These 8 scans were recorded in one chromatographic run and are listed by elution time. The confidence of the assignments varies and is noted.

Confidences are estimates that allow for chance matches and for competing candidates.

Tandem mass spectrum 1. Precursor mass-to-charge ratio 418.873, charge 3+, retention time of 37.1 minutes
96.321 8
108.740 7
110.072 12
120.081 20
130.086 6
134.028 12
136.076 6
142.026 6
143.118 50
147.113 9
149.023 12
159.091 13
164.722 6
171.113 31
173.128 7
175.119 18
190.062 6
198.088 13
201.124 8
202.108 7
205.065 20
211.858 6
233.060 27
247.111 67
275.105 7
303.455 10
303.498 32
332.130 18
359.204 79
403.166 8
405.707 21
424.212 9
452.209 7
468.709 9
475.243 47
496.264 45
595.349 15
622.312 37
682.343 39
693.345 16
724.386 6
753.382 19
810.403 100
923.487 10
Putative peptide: VAC[+58.0055]IGAWHPSR
Certainty: 90%
Observed mass: 1253.597 Da
Explained peaks:
mz,ion
110.072,Imm-H
143.118,a2
159.091,Imm-W
171.113,b2
175.119,y1
205.065,int AC[+58.0055]-CO
233.060,int AC[+58.0055]
247.111,int C[+58.0055]I-CO
275.105,int C[+58.0055]I
332.130,b3
359.204,y3
403.166,int AC[+58.0055]IG
405.707,y7^2+
452.209,int GAWH
496.264,y4
682.343,y5
753.382,y6
810.403,y7
923.487,y8

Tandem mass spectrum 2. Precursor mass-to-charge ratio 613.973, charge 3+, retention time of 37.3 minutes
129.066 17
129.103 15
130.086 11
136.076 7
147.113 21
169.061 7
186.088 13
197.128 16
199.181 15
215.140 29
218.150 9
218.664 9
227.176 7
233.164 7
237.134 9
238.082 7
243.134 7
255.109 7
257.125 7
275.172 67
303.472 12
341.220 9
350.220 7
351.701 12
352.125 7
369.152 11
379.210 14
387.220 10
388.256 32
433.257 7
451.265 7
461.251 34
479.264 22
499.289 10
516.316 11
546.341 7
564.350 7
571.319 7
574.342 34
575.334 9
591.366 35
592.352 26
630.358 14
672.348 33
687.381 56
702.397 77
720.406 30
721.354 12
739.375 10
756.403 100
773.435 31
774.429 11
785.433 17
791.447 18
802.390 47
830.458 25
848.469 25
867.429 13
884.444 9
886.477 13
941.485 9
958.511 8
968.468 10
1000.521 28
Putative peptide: EIVHLQAGQC[+58.0055]GNQIGSK
Certainty: 90%
Protein match: Tubulin beta chain (betaTub97EF, Q9VAX7)
Observed mass: 1838.897 Da
Explained peaks:
mz,ion
129.103,y1-H2O
130.086,y1-NH3
147.113,y1
215.140,a2
243.134,b2
257.125,int QAG
350.220,int IVH
351.701,b6-H2O^2+
379.210,int HLQ
387.220,y4-NH3
461.251,b4-H2O
479.264,b4
564.350,a5
574.342,b5-H2O
592.352,b5
702.397,b6-H2O
720.406,b6
773.435,b7-H2O
774.429,b7-NH3
791.447,b7
830.458,b8-H2O
848.469,b8
958.511,b9-H2O

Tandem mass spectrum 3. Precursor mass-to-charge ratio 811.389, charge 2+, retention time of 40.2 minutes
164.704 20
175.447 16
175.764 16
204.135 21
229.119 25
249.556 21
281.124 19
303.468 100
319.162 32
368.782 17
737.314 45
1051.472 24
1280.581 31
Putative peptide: EVLGTAQSVGC[+58.0055]TVDGK
Certainty: 90%
Protein match: Large ribosomal subunit protein uL11 (RpL12, Q4V5X9)
Observed mass: 1620.763 Da
Explained peaks:
mz,ion
204.135,y2
229.119,b2
319.162,y3
737.314,y7
1051.472,y10
1280.581,y13

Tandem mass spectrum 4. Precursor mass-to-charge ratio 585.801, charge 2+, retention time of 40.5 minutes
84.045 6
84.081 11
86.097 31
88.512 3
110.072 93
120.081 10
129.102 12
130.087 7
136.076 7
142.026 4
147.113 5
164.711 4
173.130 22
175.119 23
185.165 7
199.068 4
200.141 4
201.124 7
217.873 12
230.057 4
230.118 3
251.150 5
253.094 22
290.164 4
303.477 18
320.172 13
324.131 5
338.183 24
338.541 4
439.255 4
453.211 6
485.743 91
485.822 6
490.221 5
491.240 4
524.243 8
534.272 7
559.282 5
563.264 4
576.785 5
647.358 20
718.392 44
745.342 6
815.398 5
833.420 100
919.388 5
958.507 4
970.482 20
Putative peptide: SIHDAIC[+58.0055]VVR
Certainty: 45%
Alternatives: SLHDALC[+58.0055]VVR (45%)
Observed mass: 1169.587 Da
Explained peaks under the best match:
mz,ion
86.097,Imm-L/I
110.072,Imm-H
173.130,a2
175.119,y1
201.124,b2
251.150,int IH
253.094,int HD
320.172,b3-H2O
324.131,int HDA
338.183,b3
453.211,b4
485.743,y8^2+
524.243,b5
534.272,y4
647.358,y5
718.392,y6
833.420,y7
970.482,y8

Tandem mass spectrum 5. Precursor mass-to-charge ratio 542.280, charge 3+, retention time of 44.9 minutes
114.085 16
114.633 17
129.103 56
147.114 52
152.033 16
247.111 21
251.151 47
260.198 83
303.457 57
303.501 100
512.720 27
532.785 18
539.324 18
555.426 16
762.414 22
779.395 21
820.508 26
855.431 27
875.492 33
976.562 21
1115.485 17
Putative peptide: LHNM[+15.9949]HTLC[+58.0055]LLDIK
Certainty: 90%
Protein match: diphthine methyl ester synthase (Dph5, Q8IN02)
Observed mass: 1623.818 Da
Explained peaks:
mz,ion
129.103,y1-H2O
147.114,y1
251.151,b2
260.198,y2
512.720,b8^2+
762.414,y6
875.492,y7

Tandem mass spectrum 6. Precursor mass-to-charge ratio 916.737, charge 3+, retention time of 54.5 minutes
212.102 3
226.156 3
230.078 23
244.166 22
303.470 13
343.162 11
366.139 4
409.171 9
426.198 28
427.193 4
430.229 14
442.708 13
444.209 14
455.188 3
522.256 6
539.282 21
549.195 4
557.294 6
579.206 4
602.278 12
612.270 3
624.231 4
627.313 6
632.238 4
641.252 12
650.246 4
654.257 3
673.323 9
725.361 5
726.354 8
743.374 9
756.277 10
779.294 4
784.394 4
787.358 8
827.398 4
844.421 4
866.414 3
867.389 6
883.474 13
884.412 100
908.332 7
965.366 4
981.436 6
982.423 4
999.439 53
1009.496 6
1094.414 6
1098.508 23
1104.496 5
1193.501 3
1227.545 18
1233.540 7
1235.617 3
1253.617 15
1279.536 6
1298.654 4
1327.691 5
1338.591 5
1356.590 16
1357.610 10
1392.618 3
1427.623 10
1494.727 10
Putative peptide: DNLTLWTSDM(ox)QAEEVDPNAGDGEPK
Certainty: 99%
PTMs: oxidation on M10
Protein match: 14-3-3 protein epsilon (14-3-3epsilon, P92177)
Observed mass: 2747.189 Da
Order not shown by the fragments: D1-N2, S8-Q11, G20-D21, G22-E23, P24-K25
Explained peaks:
mz,ion
212.102,int PN
226.156,y2-H2O
230.078,b2
244.166,y2
343.162,b3
426.198,b4-H2O
430.229,y4
442.708,y9^2+
444.209,b4
455.188,int PNAGD
539.282,b5-H2O
557.294,b5
602.278,y6
673.323,y7
725.361,b6-H2O
726.354,b6-NH3
743.374,b6
787.358,y8
827.398,b7-NH3
844.421,b7
867.389,y9-NH3
884.412,y9
981.436,y10-H2O
982.423,y10-NH3
999.439,y10
1098.508,y11
1227.545,y12
1338.591,y13-H2O
1356.590,y13
1392.618,b12
1427.623,y14

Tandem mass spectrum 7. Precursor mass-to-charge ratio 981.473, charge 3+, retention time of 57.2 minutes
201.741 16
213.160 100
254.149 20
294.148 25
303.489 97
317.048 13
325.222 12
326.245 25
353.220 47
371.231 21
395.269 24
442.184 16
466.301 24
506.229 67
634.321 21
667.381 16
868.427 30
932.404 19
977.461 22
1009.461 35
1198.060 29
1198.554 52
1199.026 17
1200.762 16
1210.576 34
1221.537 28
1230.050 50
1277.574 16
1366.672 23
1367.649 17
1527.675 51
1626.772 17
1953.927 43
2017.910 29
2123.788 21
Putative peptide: VIISAPSADAPM[+15.9949]FVC[+58.0055]GVNLDAYKPDM[+15.9949]K
Certainty: 90%
Protein match: Glyceraldehyde-3-phosphate dehydrogenase 2 (Gapdh2, P07487)
Observed mass: 2941.397 Da
Explained peaks:
mz,ion
213.160,b2
294.148,y2
326.245,b3
395.269,b4-H2O
466.301,b5-H2O
506.229,y4
634.321,y5
868.427,y7
977.461,y17-CH4SO^2+
1009.461,y17^2+
1198.060,y22-CH4SO^2+
1198.554,y22-CH4SO^2+ M+1
1210.576,y10
1221.537,y22-NH3^2+
1230.050,y22^2+
1366.672,y12
1527.675,y13
1626.772,y14
2017.910,y17

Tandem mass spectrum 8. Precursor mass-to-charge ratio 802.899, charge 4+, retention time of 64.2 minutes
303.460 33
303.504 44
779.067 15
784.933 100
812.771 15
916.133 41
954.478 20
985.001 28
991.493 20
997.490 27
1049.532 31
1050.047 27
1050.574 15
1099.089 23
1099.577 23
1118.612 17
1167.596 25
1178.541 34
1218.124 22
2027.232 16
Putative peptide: AFEDPDVTHVEGEVDPVRDLEIISEELR
Certainty: 90%
PTMs: none
Observed mass: 3207.567 Da
Order not shown by the fragments: A1-F2, P5-V7, H9-V10, G12-D15, P16-R28
Explained peaks:
mz,ion
784.933,y13^2+
916.133,y24^3+
954.478,y25^3+
985.001,y17^2+
997.490,y26^3+
1049.532,y18^2+
1167.596,y20^2+
1218.124,y21^2+

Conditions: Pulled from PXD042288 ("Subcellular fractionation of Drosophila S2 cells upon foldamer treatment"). The sample comes from Drosophila melanogaster. The study examines how synthetic foldamers that mimic double-stranded DNA affect the chromatin-bound proteome, with a focus on interference with the origin recognition complex. Drosophila cells were grown with 10 µM foldamer or without foldamer for 48 h, then separated into subcellular fractions for proteomic comparison. Cells were separated with a subcellular protein fractionation kit with an adapted MNase step, then digested by iST with SP3. Peptides were run on nanoLC C18 with a 50-min gradient and DDA on a Q Exactive HF or Orbitrap Exploris 480. Conditions of this sample: material: cultured cells; medium: Schneider's Drosophila medium; time: 48 h. The proteins underwent trypsin digestion. MS/MS on Q Exactive HF, fragmentation by HCD.